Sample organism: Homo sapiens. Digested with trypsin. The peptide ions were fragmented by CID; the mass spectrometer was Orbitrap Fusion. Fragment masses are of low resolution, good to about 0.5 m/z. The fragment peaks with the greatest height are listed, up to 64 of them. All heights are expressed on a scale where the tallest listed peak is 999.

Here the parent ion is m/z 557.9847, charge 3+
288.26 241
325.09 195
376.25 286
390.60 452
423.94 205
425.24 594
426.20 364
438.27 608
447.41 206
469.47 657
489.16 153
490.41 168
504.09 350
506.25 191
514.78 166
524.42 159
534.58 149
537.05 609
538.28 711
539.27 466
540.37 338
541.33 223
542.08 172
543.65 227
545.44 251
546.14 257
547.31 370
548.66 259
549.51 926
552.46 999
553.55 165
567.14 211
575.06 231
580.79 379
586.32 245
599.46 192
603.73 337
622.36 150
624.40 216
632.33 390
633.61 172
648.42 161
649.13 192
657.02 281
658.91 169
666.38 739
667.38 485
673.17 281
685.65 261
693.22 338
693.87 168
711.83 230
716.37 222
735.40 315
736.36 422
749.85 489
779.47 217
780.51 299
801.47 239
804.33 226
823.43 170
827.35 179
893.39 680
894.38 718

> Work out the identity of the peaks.
y2 +LR (288.26) | y3 +H (425.24) | y4 +I (538.28) | y5 +Q (666.38) | y6 +L (779.47) | y6^2 (390.60) | y8^2 +SA (469.47) | b5 (735.40) | b7 +SA (893.39) | b7^2 (447.41) | b8^2 +L (504.09) | b10^2 +QI (624.40) | b11^2 +H (693.22) | b12^2 +L (749.85) | b7-H2O^2 (438.27)

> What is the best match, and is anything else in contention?
[TMT6plex]-VFGSDSALQIHLR
Reliability: 0.99

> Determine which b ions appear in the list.
b5, b7, b8, b10, b11 and b12.

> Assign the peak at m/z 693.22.
The ion at m/z 693.22 is b11^2, corresponding to the first 11 residues (VFGSDSALQIH), charge 2+.

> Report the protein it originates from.
Sal-like protein 1 (SALL1, Q9NSC2), residues 457 to 469; number of other genes with the same peptide: 2.